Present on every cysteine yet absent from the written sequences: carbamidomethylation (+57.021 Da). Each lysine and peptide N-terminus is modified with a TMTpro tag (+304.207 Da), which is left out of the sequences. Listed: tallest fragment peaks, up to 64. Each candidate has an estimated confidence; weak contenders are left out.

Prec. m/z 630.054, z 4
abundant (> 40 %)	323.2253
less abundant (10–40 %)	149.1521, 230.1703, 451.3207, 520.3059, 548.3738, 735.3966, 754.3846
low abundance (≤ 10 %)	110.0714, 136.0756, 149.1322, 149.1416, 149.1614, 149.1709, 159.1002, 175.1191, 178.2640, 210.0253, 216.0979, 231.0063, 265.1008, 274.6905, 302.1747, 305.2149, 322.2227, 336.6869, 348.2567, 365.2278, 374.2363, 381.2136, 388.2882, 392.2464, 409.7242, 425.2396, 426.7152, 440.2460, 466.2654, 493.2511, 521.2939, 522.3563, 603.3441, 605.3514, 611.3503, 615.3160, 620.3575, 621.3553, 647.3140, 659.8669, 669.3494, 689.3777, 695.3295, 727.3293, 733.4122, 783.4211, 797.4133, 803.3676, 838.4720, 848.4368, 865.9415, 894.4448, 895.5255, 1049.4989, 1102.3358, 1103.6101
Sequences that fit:
1. SQTNLTDCPFHDQPHLM[+15.9949]R, probability 0.99
Mods: oxidation on M17
Formula: C100[13C]7H166N30[15N]2O34S2
Bond coverage: 10 of 17
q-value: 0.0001
Source protein: Cystatin-C (Cst3, P21460)
Residues: 96-113
Observed mass: 2516.187 Da
Residues whose order the peaks leave open: L5-D7, P9-F10, H11-D12, P14-M17
Labelled peaks:
- y1, 175.1191
- y5, 669.3494
- y6, 797.4133
- y8, 1049.4989
- y10^2+, 647.3140
- y11^2+, 727.3293
- b1, 392.2464
- b2, 520.3059
- b3, 621.3553
- b4, 735.3966
- y5-CH4SO, 605.3514
- y6-CH4SO, 733.4122
- y7-CH4SO, 848.4368
- y10-CH4SO^2+, 615.3160
- y11-CH4SO^2+, 695.3295
- b3-H2O, 603.3441
- Imm-H, 110.0714
- whole tag, 305.2149

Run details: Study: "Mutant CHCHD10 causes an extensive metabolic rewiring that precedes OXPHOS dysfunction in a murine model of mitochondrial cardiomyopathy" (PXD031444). The sample originates from Mus musculus. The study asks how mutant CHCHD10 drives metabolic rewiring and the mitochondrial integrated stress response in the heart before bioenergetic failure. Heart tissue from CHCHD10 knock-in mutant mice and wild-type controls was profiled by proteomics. Recorded for this sample: material: heart. Enzyme used for proteolysis: trypsin. MS instrument: Orbitrap Fusion Lumos | fragmentation: HCD.